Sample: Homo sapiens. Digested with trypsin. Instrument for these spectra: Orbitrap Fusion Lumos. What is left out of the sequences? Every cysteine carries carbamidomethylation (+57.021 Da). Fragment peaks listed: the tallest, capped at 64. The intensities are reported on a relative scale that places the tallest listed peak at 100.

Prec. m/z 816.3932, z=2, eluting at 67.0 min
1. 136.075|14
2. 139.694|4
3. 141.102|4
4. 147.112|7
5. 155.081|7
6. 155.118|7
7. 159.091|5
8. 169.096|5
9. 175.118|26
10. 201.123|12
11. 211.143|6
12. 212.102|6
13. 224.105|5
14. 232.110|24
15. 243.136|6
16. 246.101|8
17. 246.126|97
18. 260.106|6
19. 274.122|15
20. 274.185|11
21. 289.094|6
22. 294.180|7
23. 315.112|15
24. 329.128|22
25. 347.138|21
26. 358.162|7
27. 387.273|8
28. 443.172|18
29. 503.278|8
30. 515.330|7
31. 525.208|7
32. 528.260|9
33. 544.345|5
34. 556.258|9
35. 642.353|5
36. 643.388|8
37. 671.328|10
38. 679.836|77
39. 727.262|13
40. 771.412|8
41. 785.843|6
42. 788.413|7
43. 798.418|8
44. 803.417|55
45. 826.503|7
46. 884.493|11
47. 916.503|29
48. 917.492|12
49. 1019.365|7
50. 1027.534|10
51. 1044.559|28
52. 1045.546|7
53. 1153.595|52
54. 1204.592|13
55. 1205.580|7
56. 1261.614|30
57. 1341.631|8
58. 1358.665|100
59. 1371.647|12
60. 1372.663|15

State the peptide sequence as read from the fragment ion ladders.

Neutral precursor mass: 1630.772 Da, from m/z 816.3932 at charge 2+.

Start at 19.018 (water plus a proton) and follow the y series from the C-terminus:
y1 175.118: +156.100 = R
y2 274.185: +99.067 = V
y3 387.273: +113.088 = L/I
y4 515.330: +128.057 = Q
y5 643.388: +128.058 = Q
y6 803.417: +160.029 = C(+57.02)
y7 916.503: +113.086 = L/I
y8 1044.559: +128.056 = Q
y9 1204.592: +160.033 = C(+57.02)
y10 1261.614: +57.022 = G
y11 1358.665: +97.051 = P
Gap between the last y ion and the whole peptide (MH+): 273.11 = perhaps C(+57.02) + L/I, or S + W (order unknown)

Putting the steps together: (273.11 Da)PGCQLCQQLVR. This is not a full sequence. L = Leu or Ile.

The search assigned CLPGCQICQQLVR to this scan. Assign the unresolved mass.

273.11 Da is C(+57.02)L, whose residues add up to 273.115.
The peptide's calculated mass is 1630.774 Da.

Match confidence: 0.99
Matched peaks: 155.081 is int(PG); 175.118 is y1; 211.143 is int(LP); 246.126 is a2; 274.122 is b2; 274.185 is y2; 289.094 is int(CQ); 315.112 is int(PGC); 387.273 is y3; 443.172 is int(PGCQ); 515.330 is y4; 556.258 is int(PGCQI); 643.388 is y5; 671.328 is y11-NH3^2+; 679.836 is y11^2+; 803.417 is y6; 916.503 is y7; 1027.534 is y8-NH3; 1044.559 is y8; 1204.592 is y9; 1261.614 is y10; 1341.631 is y11-NH3; 1358.665 is y11
Probable second peptide in the scan: CVSMPGDISGLQGGPR, 2+, precursor 815.89. Ions: 260.106 is b2; 347.138 is b3; 771.412 is y8; 884.493 is y9; 1153.595 is y12